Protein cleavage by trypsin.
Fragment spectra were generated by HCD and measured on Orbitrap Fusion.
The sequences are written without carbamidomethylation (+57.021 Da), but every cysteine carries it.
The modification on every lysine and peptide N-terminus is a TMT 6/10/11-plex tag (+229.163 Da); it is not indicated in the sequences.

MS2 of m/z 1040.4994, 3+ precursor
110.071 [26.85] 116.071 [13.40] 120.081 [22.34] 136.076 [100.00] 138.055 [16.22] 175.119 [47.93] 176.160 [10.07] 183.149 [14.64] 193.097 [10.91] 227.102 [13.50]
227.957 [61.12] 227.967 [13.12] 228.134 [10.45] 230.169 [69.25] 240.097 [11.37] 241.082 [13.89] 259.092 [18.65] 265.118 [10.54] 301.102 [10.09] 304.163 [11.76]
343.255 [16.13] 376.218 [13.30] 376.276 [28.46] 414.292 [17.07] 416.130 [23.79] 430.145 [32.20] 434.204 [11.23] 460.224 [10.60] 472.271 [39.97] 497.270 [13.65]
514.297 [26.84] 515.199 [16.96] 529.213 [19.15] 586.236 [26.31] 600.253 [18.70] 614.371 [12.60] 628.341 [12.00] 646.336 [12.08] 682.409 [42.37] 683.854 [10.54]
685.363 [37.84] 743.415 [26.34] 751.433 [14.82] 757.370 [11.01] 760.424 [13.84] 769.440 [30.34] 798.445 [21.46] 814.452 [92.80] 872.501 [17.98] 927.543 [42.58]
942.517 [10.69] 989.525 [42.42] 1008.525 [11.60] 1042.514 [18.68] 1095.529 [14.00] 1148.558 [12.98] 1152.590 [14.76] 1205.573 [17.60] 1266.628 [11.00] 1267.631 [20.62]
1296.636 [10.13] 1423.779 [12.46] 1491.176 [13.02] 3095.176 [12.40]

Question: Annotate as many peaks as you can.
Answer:
136.076: imm Y
175.119: y(1)
230.169: cleaved tag
304.163: y(2)
434.204: GYNV internal
472.271: b(2)
497.270: y(4)-NH3
514.297: y(4)
628.341: y(5)
682.409: b(4)
685.363: y(6)
751.433: b(5)-H2O
769.440: b(5)
798.445: y(7)
989.525: b(7)
1042.514: y(9)
1152.590: b(8)
1205.573: y(10)
1266.628: b(9)

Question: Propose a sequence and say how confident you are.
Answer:
* QNPLSYGYNVYEEQYDELGNPIER, probability 99%

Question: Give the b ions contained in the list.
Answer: b2, b4, b5, b7, b8 and b9.

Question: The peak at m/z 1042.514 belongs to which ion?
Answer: That peak, m/z 1042.514, is y(9): the last 9 residues (DELGNPIER), charge 1+.